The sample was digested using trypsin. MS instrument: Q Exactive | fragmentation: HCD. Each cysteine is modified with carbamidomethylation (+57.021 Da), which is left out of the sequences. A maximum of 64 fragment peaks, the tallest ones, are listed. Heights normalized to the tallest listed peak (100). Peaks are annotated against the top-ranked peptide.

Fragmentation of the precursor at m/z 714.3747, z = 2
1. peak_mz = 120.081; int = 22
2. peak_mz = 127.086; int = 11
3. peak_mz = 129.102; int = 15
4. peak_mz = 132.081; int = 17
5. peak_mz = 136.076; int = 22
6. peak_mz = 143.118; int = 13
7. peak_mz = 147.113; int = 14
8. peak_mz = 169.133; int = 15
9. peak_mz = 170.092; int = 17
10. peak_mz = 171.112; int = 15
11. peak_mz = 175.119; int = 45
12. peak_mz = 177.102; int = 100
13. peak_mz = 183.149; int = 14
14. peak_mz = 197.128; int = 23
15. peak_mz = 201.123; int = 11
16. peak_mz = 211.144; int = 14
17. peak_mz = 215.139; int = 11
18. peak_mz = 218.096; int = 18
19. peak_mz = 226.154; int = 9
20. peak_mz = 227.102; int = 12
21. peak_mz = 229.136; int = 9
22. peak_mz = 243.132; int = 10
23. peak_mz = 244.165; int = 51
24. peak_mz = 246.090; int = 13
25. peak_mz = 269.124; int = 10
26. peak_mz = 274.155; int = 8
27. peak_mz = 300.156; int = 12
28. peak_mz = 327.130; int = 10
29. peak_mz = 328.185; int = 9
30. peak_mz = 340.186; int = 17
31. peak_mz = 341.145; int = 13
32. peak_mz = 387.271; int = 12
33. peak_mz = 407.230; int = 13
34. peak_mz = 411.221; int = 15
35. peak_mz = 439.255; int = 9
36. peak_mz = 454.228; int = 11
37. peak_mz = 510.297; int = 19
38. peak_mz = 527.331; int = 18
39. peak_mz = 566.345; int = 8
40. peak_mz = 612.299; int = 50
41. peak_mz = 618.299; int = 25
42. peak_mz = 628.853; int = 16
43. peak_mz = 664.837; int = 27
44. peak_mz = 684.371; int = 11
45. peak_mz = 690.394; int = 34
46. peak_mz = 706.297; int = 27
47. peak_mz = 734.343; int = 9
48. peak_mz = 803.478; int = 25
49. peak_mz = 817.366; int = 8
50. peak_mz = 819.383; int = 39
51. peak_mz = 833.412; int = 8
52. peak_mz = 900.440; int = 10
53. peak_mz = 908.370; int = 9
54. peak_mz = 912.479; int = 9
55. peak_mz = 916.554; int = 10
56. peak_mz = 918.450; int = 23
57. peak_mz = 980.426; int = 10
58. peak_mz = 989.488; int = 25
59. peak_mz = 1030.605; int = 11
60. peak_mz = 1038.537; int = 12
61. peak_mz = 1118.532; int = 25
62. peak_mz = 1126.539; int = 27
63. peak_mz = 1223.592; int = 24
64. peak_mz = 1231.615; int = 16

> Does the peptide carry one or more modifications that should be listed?
Modifications to report: none.

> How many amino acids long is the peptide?
13 residues long.

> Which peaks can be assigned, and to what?
a2 at 169.133, y1 at 175.119, b2 at 197.128, internal EAV at 300.156, internal PLE at 340.186, internal PLEA at 411.221, b4 at 439.255, b5 at 510.297, y12^2 at 664.837, y6 at 706.297, y7 at 819.383, y8-H2O at 900.440, y8 at 918.450, y9 at 989.488, y10 at 1118.532, y11 at 1231.615

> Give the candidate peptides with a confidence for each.
VPLEAVLSEEADR (confidence 99%)

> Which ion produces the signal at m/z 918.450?
What appears at m/z 918.450 is y8, namely the last 8 residues (VLSEEADR), charge 1+.

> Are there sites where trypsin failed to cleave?
None present.

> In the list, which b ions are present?
b2, b4 and b5.